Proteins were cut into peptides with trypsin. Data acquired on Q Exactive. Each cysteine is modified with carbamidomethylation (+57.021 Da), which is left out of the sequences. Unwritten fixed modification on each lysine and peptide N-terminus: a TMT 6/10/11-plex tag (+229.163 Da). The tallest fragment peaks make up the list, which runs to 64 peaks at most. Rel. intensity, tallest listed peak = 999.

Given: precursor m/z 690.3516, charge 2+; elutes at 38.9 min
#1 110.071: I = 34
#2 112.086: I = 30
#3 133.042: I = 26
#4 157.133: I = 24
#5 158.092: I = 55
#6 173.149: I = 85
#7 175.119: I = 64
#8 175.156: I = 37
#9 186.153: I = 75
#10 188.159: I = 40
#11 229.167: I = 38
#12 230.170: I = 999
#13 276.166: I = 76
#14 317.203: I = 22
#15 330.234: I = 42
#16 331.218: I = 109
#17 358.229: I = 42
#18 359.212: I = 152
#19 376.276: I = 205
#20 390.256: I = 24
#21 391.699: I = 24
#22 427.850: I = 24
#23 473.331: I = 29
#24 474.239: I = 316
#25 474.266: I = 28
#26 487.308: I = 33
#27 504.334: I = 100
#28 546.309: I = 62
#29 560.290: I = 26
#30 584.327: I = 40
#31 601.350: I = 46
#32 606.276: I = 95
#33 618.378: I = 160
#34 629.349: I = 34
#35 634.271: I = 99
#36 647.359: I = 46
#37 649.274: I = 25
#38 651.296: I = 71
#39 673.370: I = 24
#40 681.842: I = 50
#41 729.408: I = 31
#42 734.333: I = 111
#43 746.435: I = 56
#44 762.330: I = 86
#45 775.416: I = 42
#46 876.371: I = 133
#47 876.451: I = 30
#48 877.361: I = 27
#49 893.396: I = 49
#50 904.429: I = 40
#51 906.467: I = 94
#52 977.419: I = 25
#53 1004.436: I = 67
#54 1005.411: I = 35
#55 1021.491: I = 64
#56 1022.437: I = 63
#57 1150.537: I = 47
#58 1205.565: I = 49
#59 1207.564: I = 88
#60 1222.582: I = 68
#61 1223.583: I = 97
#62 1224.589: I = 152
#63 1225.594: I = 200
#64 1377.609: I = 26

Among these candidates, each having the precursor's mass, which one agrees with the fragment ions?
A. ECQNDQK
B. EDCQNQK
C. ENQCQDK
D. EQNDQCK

B, which is EDCQNQK. b and y ions that find a matching peak: 6 for A, 12 for B, 4 for C and 4 for D.

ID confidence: 99%
What each peak is: C(cam) immonium at 133.04 | whole tag at 230.17 | a1 at 331.22 | b1 at 359.21 | y1 at 376.28 | b2 at 474.24 | y2-NH3 at 487.31 | y2 at 504.33 | y3-NH3 at 601.35 | a3 at 606.28 | y3 at 618.38 | b3 at 634.27 | precursor-NH3++ at 681.84 | y4-NH3 at 729.41 | a4 at 734.33 | y4 at 746.44 | b4 at 762.33 | b5 at 876.37 | y5 at 906.47 | b6 at 1004.44 | y6 at 1021.49